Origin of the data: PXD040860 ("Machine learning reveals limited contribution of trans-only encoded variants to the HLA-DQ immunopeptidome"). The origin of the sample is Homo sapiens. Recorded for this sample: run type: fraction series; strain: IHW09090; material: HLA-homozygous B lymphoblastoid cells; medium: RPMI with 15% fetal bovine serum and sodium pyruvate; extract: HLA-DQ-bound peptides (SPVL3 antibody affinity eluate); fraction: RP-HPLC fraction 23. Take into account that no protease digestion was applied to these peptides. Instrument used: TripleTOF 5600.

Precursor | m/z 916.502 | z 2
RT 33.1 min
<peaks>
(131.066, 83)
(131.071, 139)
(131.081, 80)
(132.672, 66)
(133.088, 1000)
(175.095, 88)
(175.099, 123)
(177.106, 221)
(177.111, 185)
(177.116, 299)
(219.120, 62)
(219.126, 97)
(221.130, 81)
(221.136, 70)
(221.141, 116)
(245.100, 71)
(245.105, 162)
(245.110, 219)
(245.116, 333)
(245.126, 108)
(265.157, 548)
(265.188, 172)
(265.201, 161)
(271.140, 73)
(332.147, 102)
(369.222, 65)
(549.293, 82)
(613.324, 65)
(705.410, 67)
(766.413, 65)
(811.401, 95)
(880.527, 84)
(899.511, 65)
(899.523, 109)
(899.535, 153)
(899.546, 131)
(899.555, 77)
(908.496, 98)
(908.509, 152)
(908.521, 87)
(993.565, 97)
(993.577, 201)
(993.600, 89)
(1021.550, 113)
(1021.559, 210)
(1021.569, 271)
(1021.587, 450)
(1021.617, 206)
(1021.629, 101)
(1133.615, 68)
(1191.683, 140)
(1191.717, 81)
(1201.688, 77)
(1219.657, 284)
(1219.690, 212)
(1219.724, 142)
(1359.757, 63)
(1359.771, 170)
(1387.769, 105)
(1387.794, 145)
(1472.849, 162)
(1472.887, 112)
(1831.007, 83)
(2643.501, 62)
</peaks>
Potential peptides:
* GPLDQVRAALPTPALSPE	90%
Modifications: none
Formula: C81H134N22O26
Calculated monoisotopic mass: 1830.9840 Da
Intensity explained: 16%
Bonds covered: 7 of 17
Species: Homo sapiens
Neutral mass: 1830.989 Da
Residues the ladder does not order: G1-R7, P11-T12, P13-A14, P17-E18
Ions assigned: 245.116 -> y2; 332.147 -> y3; 613.324 -> y6; 766.413 -> b7; 908.496 -> b9; 1021.587 -> b10; 1201.688 -> b12-H2O; 1219.690 -> b12; 1387.769 -> b14